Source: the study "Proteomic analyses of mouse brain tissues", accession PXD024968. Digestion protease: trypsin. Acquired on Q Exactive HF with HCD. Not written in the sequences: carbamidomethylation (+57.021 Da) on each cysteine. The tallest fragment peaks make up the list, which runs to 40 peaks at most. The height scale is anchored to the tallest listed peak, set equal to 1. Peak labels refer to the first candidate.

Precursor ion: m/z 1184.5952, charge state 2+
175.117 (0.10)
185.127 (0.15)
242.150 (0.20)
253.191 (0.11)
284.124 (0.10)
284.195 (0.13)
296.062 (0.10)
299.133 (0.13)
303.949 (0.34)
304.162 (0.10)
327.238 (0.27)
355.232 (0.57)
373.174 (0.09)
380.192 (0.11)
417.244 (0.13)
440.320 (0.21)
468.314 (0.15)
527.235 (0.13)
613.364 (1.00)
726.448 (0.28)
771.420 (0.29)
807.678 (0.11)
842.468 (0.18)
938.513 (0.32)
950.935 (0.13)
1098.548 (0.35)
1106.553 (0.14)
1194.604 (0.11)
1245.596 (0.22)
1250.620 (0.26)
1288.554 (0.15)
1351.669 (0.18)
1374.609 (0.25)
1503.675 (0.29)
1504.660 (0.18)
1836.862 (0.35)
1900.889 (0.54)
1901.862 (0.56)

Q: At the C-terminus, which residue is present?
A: Arginine, written R.

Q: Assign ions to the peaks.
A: 613.364 = y5+, 355.232 = b4+, 1900.889 = y16+, 1098.548 = y9+, 1836.862 = y16-CH4SO+, 938.513 = y8+, 1503.675 = y12+, 726.448 = y6+, 327.238 = a4+, 1245.596 = y10+, 440.320 = a5+, 185.127 = b2+, 468.314 = b5+, 1106.553 = b11-NH3+, 950.935 = y16++, 299.133 = internal-PNS, 417.244 = y3+, 284.195 = internal-ILG, 304.162 = y2+, 175.117 = y1+

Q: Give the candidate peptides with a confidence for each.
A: AILGLPNSVEEM[Oxidation]CPDIPVLER, probability 99%

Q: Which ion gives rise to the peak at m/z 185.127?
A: That peak, m/z 185.127, is b2+: the first 2 residues (AI), charge 1+.

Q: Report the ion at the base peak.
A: m/z 613.364 corresponds to y5+, i.e. the last 5 residues (PVLER), charge 1+.

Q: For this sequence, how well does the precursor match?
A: Calc. m/z 1184.5980, error -2.4 ppm.

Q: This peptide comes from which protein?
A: Ryanodine receptor 1 (Ryr1, E9PZQ0), residues 3229 to 3249.